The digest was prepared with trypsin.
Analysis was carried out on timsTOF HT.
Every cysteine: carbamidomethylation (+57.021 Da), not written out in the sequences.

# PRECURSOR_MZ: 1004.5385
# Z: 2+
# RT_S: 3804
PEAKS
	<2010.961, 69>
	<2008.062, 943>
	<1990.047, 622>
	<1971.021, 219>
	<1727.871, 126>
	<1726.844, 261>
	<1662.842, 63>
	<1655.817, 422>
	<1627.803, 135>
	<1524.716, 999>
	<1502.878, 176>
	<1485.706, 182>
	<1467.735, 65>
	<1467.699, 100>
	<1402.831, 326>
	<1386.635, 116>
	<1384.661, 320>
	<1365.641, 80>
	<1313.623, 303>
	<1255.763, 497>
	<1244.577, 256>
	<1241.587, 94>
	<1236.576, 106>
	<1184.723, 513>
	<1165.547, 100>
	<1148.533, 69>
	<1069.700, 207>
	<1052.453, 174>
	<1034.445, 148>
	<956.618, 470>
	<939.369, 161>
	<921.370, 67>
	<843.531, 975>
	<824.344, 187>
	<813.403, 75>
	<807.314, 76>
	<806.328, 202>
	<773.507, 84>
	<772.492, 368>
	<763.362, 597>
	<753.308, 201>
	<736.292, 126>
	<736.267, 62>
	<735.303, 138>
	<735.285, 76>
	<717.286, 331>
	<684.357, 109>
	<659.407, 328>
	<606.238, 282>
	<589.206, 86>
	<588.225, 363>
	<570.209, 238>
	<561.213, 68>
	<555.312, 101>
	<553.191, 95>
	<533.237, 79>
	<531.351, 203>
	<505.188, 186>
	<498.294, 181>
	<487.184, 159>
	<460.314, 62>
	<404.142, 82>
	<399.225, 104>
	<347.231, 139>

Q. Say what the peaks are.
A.
y3 +TVK	347.231
y4 +L	460.314
y5 +A	531.351
y6 +Q	659.407
y7 +L	772.492
y8 +A	843.531
y9 +I	956.618
y10 +L	1069.700
y11 +N[Deamidated]	1184.723
y12 +A	1255.763
y13 +F	1402.831
b4	404.142
b5 +T	505.188
b6 +T	606.238
b7 +F	753.308
b8 +A	824.344
b9 +N[Deamidated]	939.369
b10 +L	1052.453
b11 +I	1165.547
b12 +A	1236.576
b5-H2O	487.184
b6-H2O	588.225
b6-NH3	589.206
b7-H2O	735.303
b8-H2O	806.328
b8-NH3	807.314
b9-H2O	921.370
b10-H2O	1034.445
prec	2008.062

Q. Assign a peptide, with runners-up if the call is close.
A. SDSNTTFAN[Deamidated]LIALQALTVK
ID confidence: very high